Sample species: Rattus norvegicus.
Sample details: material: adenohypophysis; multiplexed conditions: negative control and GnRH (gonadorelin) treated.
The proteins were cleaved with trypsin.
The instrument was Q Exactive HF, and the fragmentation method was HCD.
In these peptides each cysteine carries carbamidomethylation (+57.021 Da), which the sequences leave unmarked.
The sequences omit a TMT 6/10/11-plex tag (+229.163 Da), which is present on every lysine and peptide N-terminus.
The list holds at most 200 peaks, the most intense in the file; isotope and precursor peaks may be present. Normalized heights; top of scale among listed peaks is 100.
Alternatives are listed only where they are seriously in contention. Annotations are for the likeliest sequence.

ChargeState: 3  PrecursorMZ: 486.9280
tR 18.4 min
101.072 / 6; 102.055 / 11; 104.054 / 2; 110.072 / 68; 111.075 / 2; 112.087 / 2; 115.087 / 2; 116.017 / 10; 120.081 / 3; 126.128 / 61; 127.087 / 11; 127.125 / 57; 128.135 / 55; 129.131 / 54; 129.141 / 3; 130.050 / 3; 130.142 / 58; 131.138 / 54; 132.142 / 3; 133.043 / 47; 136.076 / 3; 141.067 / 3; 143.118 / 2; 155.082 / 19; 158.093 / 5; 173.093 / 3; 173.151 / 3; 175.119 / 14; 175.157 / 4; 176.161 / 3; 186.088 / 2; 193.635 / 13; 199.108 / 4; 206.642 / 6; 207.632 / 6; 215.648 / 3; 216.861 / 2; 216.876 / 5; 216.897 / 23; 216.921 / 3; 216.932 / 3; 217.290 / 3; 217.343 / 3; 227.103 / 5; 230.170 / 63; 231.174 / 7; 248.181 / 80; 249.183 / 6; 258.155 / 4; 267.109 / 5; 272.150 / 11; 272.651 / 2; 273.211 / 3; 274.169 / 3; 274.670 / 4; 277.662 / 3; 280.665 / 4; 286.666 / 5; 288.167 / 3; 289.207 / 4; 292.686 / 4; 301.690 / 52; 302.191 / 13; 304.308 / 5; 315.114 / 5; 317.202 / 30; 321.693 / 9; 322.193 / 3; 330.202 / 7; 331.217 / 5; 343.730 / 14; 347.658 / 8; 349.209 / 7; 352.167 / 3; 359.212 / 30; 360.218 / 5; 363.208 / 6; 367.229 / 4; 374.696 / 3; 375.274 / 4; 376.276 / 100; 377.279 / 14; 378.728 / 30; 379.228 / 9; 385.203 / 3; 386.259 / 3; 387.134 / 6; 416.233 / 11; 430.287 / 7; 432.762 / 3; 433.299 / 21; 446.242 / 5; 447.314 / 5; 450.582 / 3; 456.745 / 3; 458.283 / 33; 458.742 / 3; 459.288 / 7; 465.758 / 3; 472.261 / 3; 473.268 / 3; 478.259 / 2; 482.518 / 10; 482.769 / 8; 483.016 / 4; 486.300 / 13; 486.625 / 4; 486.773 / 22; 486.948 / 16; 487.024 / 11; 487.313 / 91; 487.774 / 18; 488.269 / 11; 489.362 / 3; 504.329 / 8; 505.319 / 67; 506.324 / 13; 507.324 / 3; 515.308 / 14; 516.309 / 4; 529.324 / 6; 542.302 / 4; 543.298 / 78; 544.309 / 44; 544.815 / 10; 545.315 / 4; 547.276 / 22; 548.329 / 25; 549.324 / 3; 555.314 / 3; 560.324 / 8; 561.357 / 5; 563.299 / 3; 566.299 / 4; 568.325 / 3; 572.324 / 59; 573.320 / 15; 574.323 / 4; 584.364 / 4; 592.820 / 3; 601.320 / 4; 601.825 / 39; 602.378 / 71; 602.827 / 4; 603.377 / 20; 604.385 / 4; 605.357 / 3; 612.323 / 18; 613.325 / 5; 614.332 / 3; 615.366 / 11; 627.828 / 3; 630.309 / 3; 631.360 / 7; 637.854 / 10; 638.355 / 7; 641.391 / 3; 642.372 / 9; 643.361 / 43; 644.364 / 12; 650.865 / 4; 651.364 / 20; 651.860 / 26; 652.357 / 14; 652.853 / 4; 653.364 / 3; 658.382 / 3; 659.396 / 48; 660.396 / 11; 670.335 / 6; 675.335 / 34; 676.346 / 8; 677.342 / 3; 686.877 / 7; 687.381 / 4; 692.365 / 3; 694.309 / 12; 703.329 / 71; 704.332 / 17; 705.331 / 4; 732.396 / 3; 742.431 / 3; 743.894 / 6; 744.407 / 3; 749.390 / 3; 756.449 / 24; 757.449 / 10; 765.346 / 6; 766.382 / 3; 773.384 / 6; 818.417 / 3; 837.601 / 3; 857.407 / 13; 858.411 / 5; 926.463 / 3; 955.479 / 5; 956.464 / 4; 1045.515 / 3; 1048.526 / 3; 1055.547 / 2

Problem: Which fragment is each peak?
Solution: y(1) (376.276), b(3) (543.298), b(4) (703.329), y(3) (602.378), y(2) (505.319), tag ion (230.170), reporter ion (126.128), reporter ion (130.142), reporter ion (127.125), reporter ion (128.135), reporter ion (131.138), reporter ion (129.131), y(3)(2+) (301.690), y(4) (659.396), immonium C(cam) (133.043), a(4) (675.335), y(5)(2+) (378.728), b(1) (317.202), y(5) (756.449), y(3) 13C (603.377), b(4) 13C (704.332), a(3) (515.308), y(1) 13C (377.279), b(6) (857.407), y(2) 13C (506.324), y(3)(2+) 13C (302.191), immonium E (102.055), y(4) 13C (660.396), y(5) 13C (757.449), y(5)(2+) 13C (379.228), y(4)-17 (642.372), y(4)-17(2+) (321.693), y(4)(2+) (330.202), tag ion 13C (231.174), internal PEC (387.134), b(6) 13C (858.411), internal CPG (315.114), y(3)-18(2+) (292.686), b(4) 13C2 (705.331), y(3) 13C2 (604.385), a(1) (289.207), a(3) 13C (516.309), y(3)-18 (584.364), reporter ion (129.141), a(2) (386.259), y(4)-18 (641.391), y(4)-17(2+) 13C (322.193), y(2) 13C2 (507.324), y(6)(2+) (458.742), reporter ion 13C (132.142), y(7) (1045.515)

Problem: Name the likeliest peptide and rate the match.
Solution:
  SPECPGPEK (firm, 99%)

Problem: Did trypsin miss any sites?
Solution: Missed sites: 0.

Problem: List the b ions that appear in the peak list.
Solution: b1, b3, b4 and b6.

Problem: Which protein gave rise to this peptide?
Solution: Fetuin-B (Fetub, Q9QX79), residues 366 to 374.

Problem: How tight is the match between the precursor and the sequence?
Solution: m/z calculated: 486.9269. Resulting error: +2.2 ppm.